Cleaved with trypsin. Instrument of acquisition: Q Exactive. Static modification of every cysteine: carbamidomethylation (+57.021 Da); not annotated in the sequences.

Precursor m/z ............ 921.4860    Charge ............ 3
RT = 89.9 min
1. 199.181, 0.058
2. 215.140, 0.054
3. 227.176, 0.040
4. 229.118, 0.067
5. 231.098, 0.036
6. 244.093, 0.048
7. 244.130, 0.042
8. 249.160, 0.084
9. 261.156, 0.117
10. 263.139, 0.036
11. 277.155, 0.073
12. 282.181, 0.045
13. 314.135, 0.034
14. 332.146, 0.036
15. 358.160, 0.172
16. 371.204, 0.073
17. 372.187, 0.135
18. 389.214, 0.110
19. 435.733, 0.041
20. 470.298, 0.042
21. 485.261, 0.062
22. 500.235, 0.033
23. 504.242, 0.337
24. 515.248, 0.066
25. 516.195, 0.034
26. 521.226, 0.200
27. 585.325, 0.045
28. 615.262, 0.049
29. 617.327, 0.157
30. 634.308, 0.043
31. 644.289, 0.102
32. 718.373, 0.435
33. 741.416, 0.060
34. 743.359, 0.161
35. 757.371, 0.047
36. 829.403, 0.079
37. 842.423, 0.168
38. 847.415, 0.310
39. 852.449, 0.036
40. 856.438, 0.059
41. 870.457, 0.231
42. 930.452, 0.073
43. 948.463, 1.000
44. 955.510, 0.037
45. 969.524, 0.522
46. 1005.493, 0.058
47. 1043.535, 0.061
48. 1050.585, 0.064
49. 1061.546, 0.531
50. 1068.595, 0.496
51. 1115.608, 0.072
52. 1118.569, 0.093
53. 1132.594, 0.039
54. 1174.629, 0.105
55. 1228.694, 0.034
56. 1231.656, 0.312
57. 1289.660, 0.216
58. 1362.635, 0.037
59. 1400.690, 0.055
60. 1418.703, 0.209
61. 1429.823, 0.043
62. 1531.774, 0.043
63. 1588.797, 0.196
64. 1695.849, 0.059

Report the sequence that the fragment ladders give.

Precursor: m/z 921.4860; charge: 3+; neutral mass: 2761.436 Da.

The y ions, taken from the C-terminus, build up from water plus a proton (19.018):
y2 261.156: +242.138 = a gap (could be E + L/I, or K + N, in either order)
y3 389.214: +128.058 = Q
y4 504.242: +115.028 = D
y5 617.327: +113.085 = L/I
y6 718.373: +101.046 = T
y7 847.415: +129.042 = E
y8 948.463: +101.048 = T
y9 1061.546: +113.083 = L/I
y10 1174.629: +113.083 = L/I
y11 1289.660: +115.031 = D
y12 1418.703: +129.043 = E
y13 1531.774: +113.071 = L/I
MH+ exceeds the last y ion by 1230.67, corresponding to residues not identified by this step

The b ions, taken from the N-terminus, build up from a proton (1.007):
b2 227.176: +226.169 = maybe L/I + L/I
b4 470.298: +243.122 = a gap (could be D + K, or R + S, in either order)
b5 585.325: +115.027 = maybe D
b? 741.416: +156.091 = a gap (could be R, or G + V, in either order)
b? 870.457: +129.041 = E
b? 969.524: +99.067 = V
b? 1068.595: +99.071 = V
b? 1231.656: +163.061 = Y
b? 1588.797: +357.141 = residues not identified by this step

So far the sequence reads [gap 226.169][gap 243.122][gap 115.027][gap 156.091]EVVYLEDLLTETLDQ[gap 242.138], with masses in place of the unread parts. L is written for L/I.

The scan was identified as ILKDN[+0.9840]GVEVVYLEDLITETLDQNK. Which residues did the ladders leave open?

- IL: calculated 226.168, observed 226.169
- KD: calculated 243.122, observed 243.122
- N[+0.9840]: calculated 115.027, observed 115.027
- GV: calculated 156.090, observed 156.091
- NK: calculated 242.138, observed 242.138
Peptide mass: 2761.427 Da (calculated).

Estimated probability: 0.99
Ion assignments:
- 199.18: a2+
- 215.14: internal IT
- 227.18: b2+
- 229.12: internal VE
- 231.10: internal TE
- 244.09: internal DQ
- 244.13: y2-NH3+
- 249.16: internal YL-CO
- 261.16: y2+
- 263.14: internal VY
- 277.16: internal YL
- 314.14: internal TET-H2O
- 332.15: internal TET
- 358.16: internal LED
- 371.20: y3-H2O+
- 372.19: y3-NH3+
- 389.21: y3+
- 435.73: b8++
- 470.30: b4+
- 485.26: b9++
- 504.24: y4+
- 521.23: internal YLED
- 585.33: b5+
- 617.33: y5+
- 718.37: y6+
- 741.42: b7+
- 829.40: y7-H2O+
- 847.42: y7+
- 852.45: b8-H2O+
- 870.46: b8+
- 930.45: y8-H2O+
- 948.46: y8+
- 969.52: b9+
- 1043.54: y9-H2O+
- 1050.59: b10-H2O+
- 1061.55: y9+
- 1068.60: b10+
- 1174.63: y10+
- 1231.66: b11+
- 1289.66: y11+
- 1400.69: y12-H2O+
- 1418.70: y12+
- 1531.77: y13+
- 1588.80: b14+